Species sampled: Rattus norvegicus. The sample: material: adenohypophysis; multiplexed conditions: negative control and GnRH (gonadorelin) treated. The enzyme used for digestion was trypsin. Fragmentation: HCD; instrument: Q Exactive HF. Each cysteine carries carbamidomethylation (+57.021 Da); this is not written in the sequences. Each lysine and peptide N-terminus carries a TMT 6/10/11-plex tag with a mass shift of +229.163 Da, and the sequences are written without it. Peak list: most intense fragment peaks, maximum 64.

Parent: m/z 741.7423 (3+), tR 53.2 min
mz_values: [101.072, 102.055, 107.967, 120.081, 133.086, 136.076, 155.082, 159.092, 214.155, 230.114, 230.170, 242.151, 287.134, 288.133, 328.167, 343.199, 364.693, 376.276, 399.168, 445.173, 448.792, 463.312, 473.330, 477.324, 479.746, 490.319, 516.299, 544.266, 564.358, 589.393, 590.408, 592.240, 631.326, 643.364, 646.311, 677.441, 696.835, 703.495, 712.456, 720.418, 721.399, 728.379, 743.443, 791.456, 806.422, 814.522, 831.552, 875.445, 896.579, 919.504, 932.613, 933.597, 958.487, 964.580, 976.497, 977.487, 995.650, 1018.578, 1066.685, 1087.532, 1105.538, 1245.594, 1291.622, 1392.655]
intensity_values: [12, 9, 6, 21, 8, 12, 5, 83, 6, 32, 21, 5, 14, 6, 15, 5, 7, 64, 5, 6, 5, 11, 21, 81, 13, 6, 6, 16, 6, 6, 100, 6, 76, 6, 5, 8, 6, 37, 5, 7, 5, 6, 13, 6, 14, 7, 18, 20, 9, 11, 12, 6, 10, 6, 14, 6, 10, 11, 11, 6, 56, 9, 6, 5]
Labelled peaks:
* 376.276 = y1
* 477.324 = y2
* 590.408 = y3
* 703.495 = y4
* 831.552 = y5
* 516.299 = b3
* 631.326 = b4
* 728.379 = b5
* 875.445 = b6
* 976.497 = b7
* 1105.538 = b8
* 1291.622 = b9
* 1392.655 = b10
* 814.522 = y5-NH3
* 958.487 = b7-H2O
* 1087.532 = b8-H2O
* 214.155 = internal-QI-CO
* 230.114 = internal-TQ
* 242.151 = internal-QI
* 288.133 = internal-WT
* 343.199 = internal-TQI
* 101.072 = Imm-Q
* 102.055 = Imm-E
* 120.081 = Imm-F
* 159.092 = Imm-W
* 230.170 = whole tag
ID: NTADPFTEWTQIITK - 0.99
Modifications: only the fixed ones; Molecular formula: C96[13C]8H161N21[15N]2O30; Error: +2.8 ppm; Bonds covered: 12 of 14; Residues whose order the peaks leave open: N1-A3